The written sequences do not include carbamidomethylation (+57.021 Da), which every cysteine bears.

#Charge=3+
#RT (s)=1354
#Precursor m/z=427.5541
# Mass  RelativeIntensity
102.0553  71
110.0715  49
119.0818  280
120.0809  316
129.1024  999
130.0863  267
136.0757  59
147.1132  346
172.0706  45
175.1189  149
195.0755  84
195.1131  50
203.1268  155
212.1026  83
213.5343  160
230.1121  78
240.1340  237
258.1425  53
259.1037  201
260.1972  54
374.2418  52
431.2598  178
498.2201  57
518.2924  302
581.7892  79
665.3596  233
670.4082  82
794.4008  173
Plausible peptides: {"TQEKEFSGNIK": "almost certain"}
Modified residues: none
Calculated monoisotopic mass: 1279.6408 Da
Mass error: -0.3 ppm
Backbone bonds with an ion: 8 of 10
Protein: Uncharacterized protein (DPMN_036581, A0A9D4RNZ0)
Position in protein: 240-250
Species: Dreissena polymorpha
Order taken from the database: T1-Q2, E3-K4
Matched peaks: y1-H2O at 129.10; y1 at 147.11; imm. F at 120.08; y5 at 518.29; y1-NH3 at 130.09; int. EK-H2O at 240.13; y6 at 665.36; int. SGN at 259.10; y4 at 431.26; y7 at 794.40; b2-H2O at 212.10; y10-NH3++ at 581.79; b2 at 230.11; imm. E at 102.06; y2 at 260.20; int. EK at 258.14; y3 at 374.24; int. GN at 172.07

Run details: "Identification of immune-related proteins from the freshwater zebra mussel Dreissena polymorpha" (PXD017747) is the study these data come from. The biological source of the sample is Dreissena polymorpha. Proteolytic enzyme: trypsin. These spectra were measured on Q Exactive HF.